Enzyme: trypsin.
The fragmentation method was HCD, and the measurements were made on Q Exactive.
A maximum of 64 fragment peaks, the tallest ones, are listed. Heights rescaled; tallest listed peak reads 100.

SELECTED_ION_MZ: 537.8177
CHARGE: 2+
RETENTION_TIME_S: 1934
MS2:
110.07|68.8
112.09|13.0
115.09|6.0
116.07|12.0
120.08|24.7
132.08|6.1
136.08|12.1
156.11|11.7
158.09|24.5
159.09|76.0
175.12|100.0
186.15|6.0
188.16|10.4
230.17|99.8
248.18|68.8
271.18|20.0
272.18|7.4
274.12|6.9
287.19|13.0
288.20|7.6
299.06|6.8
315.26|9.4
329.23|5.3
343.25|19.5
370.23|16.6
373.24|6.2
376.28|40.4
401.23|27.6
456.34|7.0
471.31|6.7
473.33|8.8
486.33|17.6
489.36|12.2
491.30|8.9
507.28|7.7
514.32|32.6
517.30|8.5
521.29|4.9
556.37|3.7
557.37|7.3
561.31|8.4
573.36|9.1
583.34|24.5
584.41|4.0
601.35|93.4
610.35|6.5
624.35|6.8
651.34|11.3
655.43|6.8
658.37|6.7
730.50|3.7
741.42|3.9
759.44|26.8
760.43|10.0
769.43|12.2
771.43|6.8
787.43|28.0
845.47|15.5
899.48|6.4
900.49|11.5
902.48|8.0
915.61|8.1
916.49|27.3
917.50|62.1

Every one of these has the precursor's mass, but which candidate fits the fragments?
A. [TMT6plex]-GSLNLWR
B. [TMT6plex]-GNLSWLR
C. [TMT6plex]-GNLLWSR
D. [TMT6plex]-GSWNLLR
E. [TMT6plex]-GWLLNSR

Select B ([TMT6plex]-GNLSWLR). Matched b and y ions by option: 3 for A, 8 for B, 5 for C, 4 for D and 2 for E.

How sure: 99%
Marked peaks:
* 175.12 = y(1)
* 230.17 = intact tag
* 601.35 = b(4)
* 159.09 = imm(W)
* 514.32 = b(3)
* 787.43 = b(5)
* 401.23 = b(2)
* 759.44 = a(5)
* 583.34 = b(4)-H2O
* 158.09 = y(1)-NH3
* 271.18 = y(2)-NH3
* 486.33 = a(3)
* 287.19 = b(1)
* 112.09 = imm(R-NH3)
* 769.43 = b(5)-H2O
* 573.36 = a(4)
* 561.31 = y(4)
* 288.20 = y(2)
* 373.24 = a(2)